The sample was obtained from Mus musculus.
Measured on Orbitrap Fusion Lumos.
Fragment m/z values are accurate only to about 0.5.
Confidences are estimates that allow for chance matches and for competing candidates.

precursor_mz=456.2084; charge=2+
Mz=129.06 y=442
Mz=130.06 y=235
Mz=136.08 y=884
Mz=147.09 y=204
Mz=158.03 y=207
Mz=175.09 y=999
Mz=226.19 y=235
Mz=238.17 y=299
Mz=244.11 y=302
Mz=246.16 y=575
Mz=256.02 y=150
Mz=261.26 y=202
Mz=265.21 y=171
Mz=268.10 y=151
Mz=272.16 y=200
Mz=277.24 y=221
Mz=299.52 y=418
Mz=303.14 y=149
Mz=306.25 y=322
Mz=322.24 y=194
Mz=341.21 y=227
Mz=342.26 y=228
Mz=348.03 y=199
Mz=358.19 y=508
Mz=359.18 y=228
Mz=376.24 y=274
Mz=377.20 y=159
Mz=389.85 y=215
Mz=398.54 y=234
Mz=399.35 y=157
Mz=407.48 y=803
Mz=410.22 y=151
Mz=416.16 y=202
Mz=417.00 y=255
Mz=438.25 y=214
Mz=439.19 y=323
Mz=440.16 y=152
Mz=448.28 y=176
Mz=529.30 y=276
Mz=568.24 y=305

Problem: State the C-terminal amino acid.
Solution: Arginine, symbol R.

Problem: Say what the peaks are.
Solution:
y1 175.09
y2 246.16
b2-H3PO4 226.19
b2-H2O 306.25
b5-H3PO4 439.19
b6-H3PO4 568.24
a1 129.06
precursor-H3PO4++ 407.48

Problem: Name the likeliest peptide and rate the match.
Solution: RS[Phospho]AAAEAR
Match confidence: highly likely, 95%
Could also be: none close

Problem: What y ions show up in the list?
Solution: y1 and y2.

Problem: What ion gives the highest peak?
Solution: Assignment for m/z 175.09: y1, i.e. the last residue (R), charge 1+.

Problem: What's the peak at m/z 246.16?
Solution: m/z 246.16 is y2: the last 2 residues (AR), charge 1+.